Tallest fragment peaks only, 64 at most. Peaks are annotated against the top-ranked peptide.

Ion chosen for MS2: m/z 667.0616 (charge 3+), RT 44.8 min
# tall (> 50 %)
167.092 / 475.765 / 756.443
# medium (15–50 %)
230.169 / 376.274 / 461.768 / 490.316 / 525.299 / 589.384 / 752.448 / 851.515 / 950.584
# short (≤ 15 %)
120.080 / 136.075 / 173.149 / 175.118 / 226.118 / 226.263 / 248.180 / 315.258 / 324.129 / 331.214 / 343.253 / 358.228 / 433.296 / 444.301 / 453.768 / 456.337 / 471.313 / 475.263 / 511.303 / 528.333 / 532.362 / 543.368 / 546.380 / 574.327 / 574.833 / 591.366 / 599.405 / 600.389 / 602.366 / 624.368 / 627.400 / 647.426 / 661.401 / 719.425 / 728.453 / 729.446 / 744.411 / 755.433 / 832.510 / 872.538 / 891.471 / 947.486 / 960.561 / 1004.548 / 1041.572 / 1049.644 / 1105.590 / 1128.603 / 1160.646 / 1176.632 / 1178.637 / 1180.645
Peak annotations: {"y1": 376.274, "y2": 490.316, "y3": 589.384, "y4": 752.448, "y5": 851.515, "y6": 950.584, "y7": 1049.644, "b1": 358.228, "b2": 471.313, "b3": 528.333, "b4": 627.400, "b5": 756.443, "b6^2": 475.765, "b7^2": 525.299, "b8^2": 574.833, "b9^2": 624.368, "b11^2": 755.433, "b3-17": 511.303, "a4": 599.405, "a5": 728.453, "internal EH(+57.02)": 324.129, "Imm-Y": 136.075, "cleaved tag": 230.169}
Best candidate: (+229.16)-QIGVEH(+57.02)VVVYVNK(+229.16)
Confidence in the match: very likely, 90%
Calculated mass: 1998.1668 Da; Precursor mass error: -1.9 ppm; Intensity explained: 55%; Bond coverage: 12 of 12; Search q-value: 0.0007; Source protein: Elongation factor Tu, mitochondrial (TUFM, P49411); Protein positions: 173-185; Organism: Homo sapiens; Stretches of unproven order: none

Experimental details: The analysed material came from Homo sapiens. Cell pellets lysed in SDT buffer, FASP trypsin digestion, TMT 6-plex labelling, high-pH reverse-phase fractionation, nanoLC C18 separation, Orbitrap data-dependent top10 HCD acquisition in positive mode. Sample details: strain: SaOS-2; material: osteosarcoma cells; tmt mix: MST4 overexpression and empty vector control, three replicates each. Digestion: trypsin. Instrument = Orbitrap Fusion; fragmentation = HCD.